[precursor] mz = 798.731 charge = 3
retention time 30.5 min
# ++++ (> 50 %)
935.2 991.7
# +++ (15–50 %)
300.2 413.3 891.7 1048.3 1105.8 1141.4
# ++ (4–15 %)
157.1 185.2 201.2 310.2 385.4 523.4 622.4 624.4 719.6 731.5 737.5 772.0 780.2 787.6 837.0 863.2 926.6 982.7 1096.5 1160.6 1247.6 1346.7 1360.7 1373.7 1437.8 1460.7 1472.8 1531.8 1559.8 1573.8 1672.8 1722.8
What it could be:
  IADILSGESATAERENDVNVYK (0.99)
Mods: none
Chemical formula: C101H164N28O39
Theoretical neutral mass: 2393.1710 Da
Share of listed intensity explained: 74%
Precursor neutral mass: 2393.171 Da
Assigned peaks: 310.2 is y2 | 523.4 is y4 | 622.4 is y5 | 1437.8 is y12 | 719.6 is y12^2 | 863.2 is y15^2 | 891.7 is y16^2 | 935.2 is y17^2 | 991.7 is y18^2 | 1048.3 is y19^2 | 1105.8 is y20^2 | 1141.4 is y21^2 | 185.2 is b2 | 300.2 is b3 | 413.3 is b4 | 1247.6 is y10-18 | 982.7 is y18-18^2 | 1096.5 is y20-18^2 | 157.1 is a2

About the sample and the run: Sample conditions: run type: fraction series; organism: Candidatus Nanohaloarchaeum antarcticus with Halorubrum lacusprofundi (enrichment co-culture); material: cells (whole cell protein extract); extract: SDS-PAGE gel slice, in-gel trypsin digest; fraction: gel slice 95-175 kDa. Protease for the digest: trypsin. The spectra were recorded on Orbitrap Fusion Lumos. MS2 resolution: low (0.5 m/z tolerance).